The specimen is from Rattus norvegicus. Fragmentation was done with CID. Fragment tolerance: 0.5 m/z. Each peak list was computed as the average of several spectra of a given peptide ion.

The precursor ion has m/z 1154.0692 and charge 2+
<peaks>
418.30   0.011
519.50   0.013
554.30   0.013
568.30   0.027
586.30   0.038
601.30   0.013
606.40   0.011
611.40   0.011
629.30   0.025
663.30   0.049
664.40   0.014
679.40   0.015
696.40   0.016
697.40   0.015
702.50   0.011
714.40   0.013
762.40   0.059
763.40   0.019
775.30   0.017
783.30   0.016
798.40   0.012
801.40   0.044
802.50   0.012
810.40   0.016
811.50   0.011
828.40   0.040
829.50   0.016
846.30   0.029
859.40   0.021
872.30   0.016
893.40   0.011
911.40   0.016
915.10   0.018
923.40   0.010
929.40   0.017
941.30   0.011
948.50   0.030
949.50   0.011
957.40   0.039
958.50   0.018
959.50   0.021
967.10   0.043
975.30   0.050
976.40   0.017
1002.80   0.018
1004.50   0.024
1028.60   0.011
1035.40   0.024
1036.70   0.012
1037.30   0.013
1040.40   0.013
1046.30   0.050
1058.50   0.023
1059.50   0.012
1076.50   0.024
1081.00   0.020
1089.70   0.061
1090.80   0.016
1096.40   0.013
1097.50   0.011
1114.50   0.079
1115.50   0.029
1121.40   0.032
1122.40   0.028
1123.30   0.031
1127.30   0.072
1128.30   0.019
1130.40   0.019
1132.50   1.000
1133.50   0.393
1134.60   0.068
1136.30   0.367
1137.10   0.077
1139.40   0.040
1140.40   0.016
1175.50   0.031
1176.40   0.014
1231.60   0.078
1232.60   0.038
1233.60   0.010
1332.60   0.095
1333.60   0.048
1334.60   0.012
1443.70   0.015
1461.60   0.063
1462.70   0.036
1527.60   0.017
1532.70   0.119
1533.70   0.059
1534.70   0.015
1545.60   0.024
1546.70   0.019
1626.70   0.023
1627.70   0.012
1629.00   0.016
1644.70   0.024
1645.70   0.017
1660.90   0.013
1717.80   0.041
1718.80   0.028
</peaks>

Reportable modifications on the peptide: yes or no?
No modifications to list.

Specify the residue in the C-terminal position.
Lysine, i.e. K.

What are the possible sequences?
ESSASQGKAETVPSGEVGSTTLGK - 0.99

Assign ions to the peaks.
- 629.30: b7-H2O
- 663.30: y7
- 664.40: y7 isotope
- 762.40: y8
- 763.40: y8 isotope
- 828.40: b9-H2O
- 829.50: b9-H2O isotope
- 846.30: b9
- 859.40: y18++
- 948.50: y10
- 949.50: y10 isotope
- 957.40: b10-H2O
- 958.50: b10-H2O isotope
- 967.10: y20++
- 975.30: b10
- 976.40: b10 isotope
- 1035.40: y11
- 1058.50: b11-H2O
- 1059.50: b11-H2O isotope
- 1076.50: b11
- 1089.70: y23++
- 1114.50: y12-H2O
- 1132.50: y12
- 1133.50: y12 isotope
- 1175.50: b12
- 1176.40: b12 isotope
- 1231.60: y13
- 1232.60: y13 isotope
- 1332.60: y14
- 1333.60: y14 isotope
- 1461.60: y15
- 1462.70: y15 isotope
- 1532.70: y16
- 1533.70: y16 isotope
- 1545.60: b16
- 1546.70: b16 isotope
- 1626.70: b17-H2O
- 1644.70: b17
- 1645.70: b17 isotope
- 1717.80: y18
- 1718.80: y18 isotope

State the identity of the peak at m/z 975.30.
m/z 975.30 corresponds to b10, i.e. the first 10 residues (ESSASQGKAE), charge 1+.

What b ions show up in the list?
b9, b10, b11, b12, b16 and b17.

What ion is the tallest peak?
The annotation at m/z 1132.50 is y12, which stands for the last 12 residues (PSGEVGSTTLGK), charge 1+.

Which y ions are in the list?
y7, y8, y10, y11, y12, y13, y14, y15, y16, y18, y20 and y23.